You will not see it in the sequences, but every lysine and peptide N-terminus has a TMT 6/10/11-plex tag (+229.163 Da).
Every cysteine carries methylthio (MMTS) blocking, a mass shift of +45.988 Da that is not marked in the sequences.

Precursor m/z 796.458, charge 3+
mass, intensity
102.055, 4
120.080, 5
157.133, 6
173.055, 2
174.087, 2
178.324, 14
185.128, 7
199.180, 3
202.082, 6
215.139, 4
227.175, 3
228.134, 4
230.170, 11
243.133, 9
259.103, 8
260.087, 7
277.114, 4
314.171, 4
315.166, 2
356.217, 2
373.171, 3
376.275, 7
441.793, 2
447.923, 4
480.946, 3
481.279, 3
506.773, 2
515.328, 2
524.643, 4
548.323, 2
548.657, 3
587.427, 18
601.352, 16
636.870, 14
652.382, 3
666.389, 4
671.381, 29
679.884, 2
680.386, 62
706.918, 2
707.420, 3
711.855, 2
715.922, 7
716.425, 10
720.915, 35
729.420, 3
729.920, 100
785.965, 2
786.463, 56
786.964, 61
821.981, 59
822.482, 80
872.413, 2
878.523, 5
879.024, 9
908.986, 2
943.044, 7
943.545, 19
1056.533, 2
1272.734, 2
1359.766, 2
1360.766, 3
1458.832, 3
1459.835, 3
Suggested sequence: KPPTFGDASVIALELLNSG, 0.99
Mods: only the fixed ones; Intensity explained: 86%; Cleavages seen: 12 of 18; Protein: ATP synthase F(1) complex subunit gamma, mitochondrial (Atp5f1c, Q91VR2); Neutral mass: 2386.352 Da; Peptide ends: one end was not made by the enzyme
Fragment ions: 277.114 [y_3]; 587.427 [b_1]; 441.793 [b_4^2]; 515.328 [b_5^2]; 601.352 [b_7^2]; 1272.734 [b_8]; 636.870 [b_8^2]; 1359.766 [b_9]; 680.386 [b_9^2]; 1458.832 [b_10]; 729.920 [b_10^2]; 786.463 [b_11^2]; 821.981 [b_12^2]; 878.523 [b_13^2]; 943.044 [b_14^2]; 259.103 [y_3-H2O]; 260.087 [y_3-NH3]; 373.171 [y_4-NH3]; 671.381 [b_9-H2O^2]; 720.915 [b_10-H2O^2]; 157.133 [int. IA-CO]; 173.055 [int. GD]; 174.087 [int. NS-CO]; 185.128 [int. IA]; 199.180 [int. LL-CO]; 202.082 [int. NS]; 215.139 [int. LE-CO]; 227.175 [int. LL]; 228.134 [int. LN]; 243.133 [int. LE]; 314.171 [int. ALE]; 315.166 [int. LNS]; 356.217 [int. LEL]; 102.055 [imm(E)]; 120.080 [imm(F)]; 230.170 [cleaved tag]; 786.964 [b_11^2 13C]; 822.482 [b_12^2 13C]; 879.024 [b_13^2 13C]; 1360.766 [b_9 13C]; 1459.835 [b_10 13C]

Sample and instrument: The specimen is from Mus musculus. Sample conditions: strain: C57BL/6J; material: quadriceps muscle; extract: TiO2 phosphopeptide enrichment (acetyl-lysine flow-through); sex: female; mixed groups: young, aged, aged + Corylin, pooled reference. Proteolysis: trypsin. Tandem mass spectra were obtained on Orbitrap Fusion Lumos.